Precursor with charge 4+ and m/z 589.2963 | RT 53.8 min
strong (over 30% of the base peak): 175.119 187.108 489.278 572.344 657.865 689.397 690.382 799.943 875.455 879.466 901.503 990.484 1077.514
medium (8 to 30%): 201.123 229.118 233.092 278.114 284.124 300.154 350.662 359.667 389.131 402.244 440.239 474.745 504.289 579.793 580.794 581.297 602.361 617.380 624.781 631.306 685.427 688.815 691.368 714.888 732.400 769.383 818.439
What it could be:
1. GIHGEHSVSTGADAGVFDISNKR (high)
Modifications: none; Elemental formula: C99H156N32O35; Calculated mass: 2353.1411 Da; Explained intensity: 19%; Cleavages seen: 9 of 22; Measured neutral mass: 2353.156 Da; Order not shown by the fragments: G1-S7, S9-D13, A14-G15, S20-K22
Annotated peaks: y1 (175.119), y4 (504.289), y5 (617.380), y6 (732.400), y7 (879.466), y7 2+ (440.239), y15 2+ (769.383), b7 2+ (359.667), b13 2+ (624.781), b15 2+ (688.815), b7-H2O 2+ (350.662)

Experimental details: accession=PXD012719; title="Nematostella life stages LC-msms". Sample origin: Nematostella vectensis. Protein digestion was performed with trypsin. Spectra were recorded on Q Exactive using HCD fragmentation.